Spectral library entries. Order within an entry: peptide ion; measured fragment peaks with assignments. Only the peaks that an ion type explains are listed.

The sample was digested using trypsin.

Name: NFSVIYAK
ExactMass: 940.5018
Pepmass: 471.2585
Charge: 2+
productMz: [72.081, 84.081, 86.096, 87.055, 120.081, 129.102, 130.086, 136.076, 147.112, 159.113, 185.165, 187.108, 200.140, 201.123, 213.159, 218.150, 234.123, 245.091, 262.118, 300.190, 381.214, 494.297, 593.365, 680.394]
h: [54, 31, 100, 19, 80, 36, 20, 24, 26, 4, 9, 8, 3, 2, 3, 18, 56, 9, 4, 11, 26, 13, 4, 19]
ann: ["V immonium", "K-NH3 immonium", "L/I immonium", "a1", "F immonium", "y1-H2O", "y1-NH3", "Y immonium", "y1", "internal SV-CO", "internal VI-CO", "internal SV", "y2-H2O", "y2-NH3", "internal VI", "y2", "a2", "b2-NH3", "b2", "internal SVI", "y3", "y4", "y5", "y6"]
Confidence in the match: almost certain

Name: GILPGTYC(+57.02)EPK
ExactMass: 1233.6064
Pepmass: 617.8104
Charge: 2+
productMz: [86.096, 127.086, 129.102, 136.076, 143.118, 147.113, 155.081, 171.113, 183.150, 211.144, 226.154, 238.119, 244.165, 256.128, 268.165, 284.197, 290.080, 355.197, 419.191, 453.144, 476.214, 533.239, 696.300, 708.263, 797.350, 836.358, 854.370, 933.407, 951.423]
h: [100, 4, 6, 4, 44, 4, 12, 41, 3, 1, 6, 3, 29, 7, 1, 6, 1, 6, 3, 1, 7, 7, 8, 17, 10, 3, 26, 4, 51]
ann: ["L/I immonium", "internal PG-CO", "y1-H2O", "Y immonium", "a2", "y1", "internal PG", "b2", "internal LP-CO", "internal LP", "y2-H2O", "internal PGT-H2O", "y2", "internal PGT", "internal LPG", "b3", "internal C(+57.02)E", "y3-H2O", "internal PGTY", "internal YC(+57.02)E", "y8++", "y4", "y5", "internal PGTYC(+57.02)E", "y6", "y7-H2O", "y7", "y8-H2O", "y8"]
Confidence in the match: almost certain

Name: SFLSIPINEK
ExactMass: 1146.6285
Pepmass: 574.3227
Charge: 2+
productMz: [84.044, 84.081, 86.096, 87.055, 102.055, 120.081, 129.102, 130.086, 147.113, 173.128, 183.112, 183.149, 201.123, 207.113, 211.144, 235.108, 325.186, 330.183, 373.172, 390.199, 417.212, 435.222, 454.229, 583.308, 600.334, 713.411, 800.451, 913.526]
h: [3, 15, 100, 7, 7, 49, 12, 3, 9, 3, 2, 3, 7, 73, 2, 42, 9, 3, 3, 14, 9, 2, 6, 2, 55, 7, 15, 8]
ann: ["E-H2O immonium", "K-NH3 immonium", "L/I immonium", "N immonium", "E immonium", "F immonium", "y1-H2O", "y1-NH3", "y1", "internal LS-CO", "internal LS-H2O", "internal IP-CO", "internal LS", "a2", "internal IP", "b2", "internal PIN", "b3-H2O", "y3-NH3", "y3", "b4-H2O", "b4", "internal PINE", "y5-NH3", "y5", "y6", "y7", "y8"]
Confidence in the match: almost certain